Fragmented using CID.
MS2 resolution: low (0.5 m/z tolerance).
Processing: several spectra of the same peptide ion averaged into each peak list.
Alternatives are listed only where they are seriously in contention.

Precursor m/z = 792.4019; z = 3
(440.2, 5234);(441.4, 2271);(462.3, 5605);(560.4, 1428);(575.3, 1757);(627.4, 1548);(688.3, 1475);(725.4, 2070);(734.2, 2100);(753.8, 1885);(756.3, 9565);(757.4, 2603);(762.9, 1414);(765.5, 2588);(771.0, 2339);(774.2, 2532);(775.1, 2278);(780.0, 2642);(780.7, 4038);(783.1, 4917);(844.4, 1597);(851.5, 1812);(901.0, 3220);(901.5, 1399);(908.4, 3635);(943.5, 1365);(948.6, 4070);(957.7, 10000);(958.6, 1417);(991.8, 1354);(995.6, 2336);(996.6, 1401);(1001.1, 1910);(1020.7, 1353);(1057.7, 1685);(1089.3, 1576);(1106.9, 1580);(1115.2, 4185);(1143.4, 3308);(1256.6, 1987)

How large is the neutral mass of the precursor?
(m/z − 1.00728) × 3 = 2374.184 Da.

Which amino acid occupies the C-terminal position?
Lysine, symbol K.

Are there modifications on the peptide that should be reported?
Yes, modified as follows: carbamidomethylation on C13.

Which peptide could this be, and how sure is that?
VVGAGHSPSDIVC[Carbamidomethyl]TSGYLLSLDK [secure, 99%]

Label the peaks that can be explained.
462.3 is y4 | 560.4 is b12^2+ | 575.3 is y5 | 688.3 is y6 | 725.4 is b15-H2O^2+ | 762.9 is b16^2+ | 844.4 is b17^2+ | 851.5 is y7 | 901.0 is b18^2+ | 908.4 is y8 | 948.6 is b19-H2O^2+ | 957.7 is b19^2+ | 995.6 is y9 | 1001.1 is b20^2+ | 1057.7 is b21^2+ | 1089.3 is y21^2+ | 1115.2 is b22^2+ | 1256.6 is y11

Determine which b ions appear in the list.
b12, b16, b17, b18, b19, b20, b21 and b22.

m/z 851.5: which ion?
m/z 851.5 represents y7, namely the last 7 residues (YLLSLDK), charge 1+.